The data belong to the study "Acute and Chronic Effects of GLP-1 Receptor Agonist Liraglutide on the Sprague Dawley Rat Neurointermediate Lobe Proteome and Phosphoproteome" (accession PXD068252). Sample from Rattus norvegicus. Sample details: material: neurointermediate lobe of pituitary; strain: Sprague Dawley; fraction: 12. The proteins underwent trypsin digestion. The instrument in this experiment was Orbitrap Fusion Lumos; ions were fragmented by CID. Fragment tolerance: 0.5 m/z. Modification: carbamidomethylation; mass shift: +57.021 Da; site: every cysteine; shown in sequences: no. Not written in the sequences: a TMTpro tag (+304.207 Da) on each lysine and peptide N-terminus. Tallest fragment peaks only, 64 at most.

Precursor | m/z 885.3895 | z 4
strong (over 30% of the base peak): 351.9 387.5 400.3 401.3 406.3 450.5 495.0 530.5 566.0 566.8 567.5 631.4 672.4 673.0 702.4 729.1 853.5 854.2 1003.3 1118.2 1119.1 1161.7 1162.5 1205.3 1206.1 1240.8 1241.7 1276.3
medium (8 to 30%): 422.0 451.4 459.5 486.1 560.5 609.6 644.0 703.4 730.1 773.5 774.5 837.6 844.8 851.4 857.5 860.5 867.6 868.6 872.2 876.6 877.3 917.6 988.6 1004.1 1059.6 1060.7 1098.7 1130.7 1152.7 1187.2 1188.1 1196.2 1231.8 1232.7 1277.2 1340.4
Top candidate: TPGAAASGAAASSNDGN(+0.98)CGCLPNPGTFEECHR (more likely than not, 70%) or TPGAAASGAAASSN(+0.98)DGNCGCLPNPGTFEECHR (less likely, 20%)
The doubt is over which residue is modified.
Protein: Mitochondrial import receptor subunit TOM40 homolog (Tomm40, Q75Q40) | Species: Rattus norvegicus | Observed mass: 3537.529 Da
Fragment ions, taking the likeliest candidate:
m/z 877.3: y(6)
m/z 566.8: y(9)^2
m/z 672.4: y(11)^2
m/z 729.1: y(12)^2
m/z 837.6: y(14)^2
m/z 1003.3: y(17)^2
m/z 1118.2: y(19)^2
m/z 1161.7: y(20)^2
m/z 1205.3: y(21)^2
m/z 1240.8: y(22)^2
m/z 1276.3: y(23)^2
m/z 1340.4: y(25)^2
m/z 406.3: b(1)
m/z 560.5: b(3)
m/z 631.4: b(4)
m/z 702.4: b(5)
m/z 773.5: b(6)
m/z 860.5: b(7)
m/z 459.5: b(8)^2
m/z 988.6: b(9)
m/z 1059.6: b(10)
m/z 1130.7: b(11)
m/z 853.5: b(17)^2
m/z 1098.7: b(21)^2
m/z 917.6: b(8) or y(15)^2
m/z 703.4: b(5) iso1
m/z 774.5: b(6) iso1